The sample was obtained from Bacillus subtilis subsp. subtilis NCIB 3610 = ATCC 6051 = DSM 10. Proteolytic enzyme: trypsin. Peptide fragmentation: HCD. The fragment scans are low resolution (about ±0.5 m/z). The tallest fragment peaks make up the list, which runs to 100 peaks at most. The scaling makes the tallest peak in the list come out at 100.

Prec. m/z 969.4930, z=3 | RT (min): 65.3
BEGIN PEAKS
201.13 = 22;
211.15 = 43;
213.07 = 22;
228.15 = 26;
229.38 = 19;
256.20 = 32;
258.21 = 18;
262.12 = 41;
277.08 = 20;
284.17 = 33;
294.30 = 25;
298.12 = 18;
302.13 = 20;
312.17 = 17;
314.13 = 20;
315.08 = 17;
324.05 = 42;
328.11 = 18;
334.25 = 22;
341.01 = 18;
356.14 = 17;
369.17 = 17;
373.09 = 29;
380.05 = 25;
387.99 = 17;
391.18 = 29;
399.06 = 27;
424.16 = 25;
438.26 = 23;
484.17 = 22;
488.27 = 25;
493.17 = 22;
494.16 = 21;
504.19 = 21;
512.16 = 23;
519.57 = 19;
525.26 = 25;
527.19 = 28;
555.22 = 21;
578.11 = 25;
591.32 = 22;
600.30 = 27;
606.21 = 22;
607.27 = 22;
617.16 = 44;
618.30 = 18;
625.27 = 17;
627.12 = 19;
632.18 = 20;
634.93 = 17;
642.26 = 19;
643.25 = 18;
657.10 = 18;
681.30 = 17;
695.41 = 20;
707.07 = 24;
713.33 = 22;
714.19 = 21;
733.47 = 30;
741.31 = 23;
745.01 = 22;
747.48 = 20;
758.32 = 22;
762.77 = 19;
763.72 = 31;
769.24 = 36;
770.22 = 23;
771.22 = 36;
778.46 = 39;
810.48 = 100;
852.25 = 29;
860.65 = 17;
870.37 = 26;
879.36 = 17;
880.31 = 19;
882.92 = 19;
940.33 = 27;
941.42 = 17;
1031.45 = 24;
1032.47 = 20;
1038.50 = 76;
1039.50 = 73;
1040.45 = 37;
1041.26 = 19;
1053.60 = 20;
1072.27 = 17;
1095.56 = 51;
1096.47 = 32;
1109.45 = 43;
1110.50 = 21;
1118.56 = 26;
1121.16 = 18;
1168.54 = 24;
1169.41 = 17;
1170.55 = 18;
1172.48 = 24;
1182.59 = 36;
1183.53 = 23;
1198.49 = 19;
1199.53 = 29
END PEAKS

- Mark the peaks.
  y_2+ = 262.12 | y_3+ = 391.18 | b_4+ = 493.17 | y_4+ = 504.19 | y_5-NH3+ or b_11++ = 600.30 | y_5+ = 617.16 | y_5+ isotope = 618.30 | b_13++ = 713.33 | y_12++ = 741.31 | b_15-H2O++ = 810.48 | y_7+ = 879.36 | y_8+ = 1039.50 | y_8+ isotope = 1040.45 | y_9+ = 1168.54 | y_9+ isotope = 1169.41 | a_11+ = 1170.55 | b_11+ = 1198.49

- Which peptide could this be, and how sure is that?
  * LIHELYLGSGDLNVLTEC[Carbamidomethyl]FDLLESR (confidence 0.99)

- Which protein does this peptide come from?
  Response regulator aspartate phosphatase J (rapJ, O34327), residues 303 to 327.

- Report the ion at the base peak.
  m/z 810.48, ion b_15-H2O++, the first 15 residues (LIHELYLGSGDLNVL), charge 2+ after loss of water.

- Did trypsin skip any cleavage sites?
  The peptide contains none.

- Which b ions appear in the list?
  b4, b11 and b13.